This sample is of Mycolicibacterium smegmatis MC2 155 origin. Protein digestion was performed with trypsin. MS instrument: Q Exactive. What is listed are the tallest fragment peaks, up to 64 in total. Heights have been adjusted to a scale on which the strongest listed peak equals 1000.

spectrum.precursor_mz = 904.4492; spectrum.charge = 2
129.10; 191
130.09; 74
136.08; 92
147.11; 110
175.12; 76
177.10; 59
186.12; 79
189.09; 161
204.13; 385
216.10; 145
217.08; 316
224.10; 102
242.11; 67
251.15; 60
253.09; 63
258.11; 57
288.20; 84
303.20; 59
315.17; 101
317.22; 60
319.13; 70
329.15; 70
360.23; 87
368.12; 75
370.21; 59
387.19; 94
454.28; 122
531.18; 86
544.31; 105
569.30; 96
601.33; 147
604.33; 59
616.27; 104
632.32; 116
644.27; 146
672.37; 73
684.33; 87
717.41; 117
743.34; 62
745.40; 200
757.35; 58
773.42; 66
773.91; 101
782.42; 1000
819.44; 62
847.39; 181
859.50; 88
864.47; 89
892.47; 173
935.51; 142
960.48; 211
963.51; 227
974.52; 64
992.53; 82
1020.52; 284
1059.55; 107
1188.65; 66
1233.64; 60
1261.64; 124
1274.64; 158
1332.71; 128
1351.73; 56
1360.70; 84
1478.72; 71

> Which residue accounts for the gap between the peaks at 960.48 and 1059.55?
Between the peaks lies a gap of 99.07, matching valine (V), for which the residue mass is 99.07.

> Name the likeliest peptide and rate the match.
SEIGFSQVLYDDHIGK
Assignment confidence: 0.99

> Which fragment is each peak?
129.10: y1-18
130.09: y1-17
136.08: immonium Y
147.11: y1
186.12: y2-18
189.09: a2
204.13: y2
217.08: b2
315.17: int(SQV)
317.22: y3
368.12: int(DDH)
387.19: b4
454.28: y4
531.18: int(YDDH)
569.30: y5
684.33: y6
847.39: y7
960.48: y8
1059.55: y9
1274.64: y11
1478.72: y13

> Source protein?
Aspartokinase (ask, I7GFK4), residues 331 to 346.

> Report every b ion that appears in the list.
b2 and b4.

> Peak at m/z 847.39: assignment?
At m/z 847.39: y7, corresponding to the last 7 residues (YDDHIGK), charge 1+.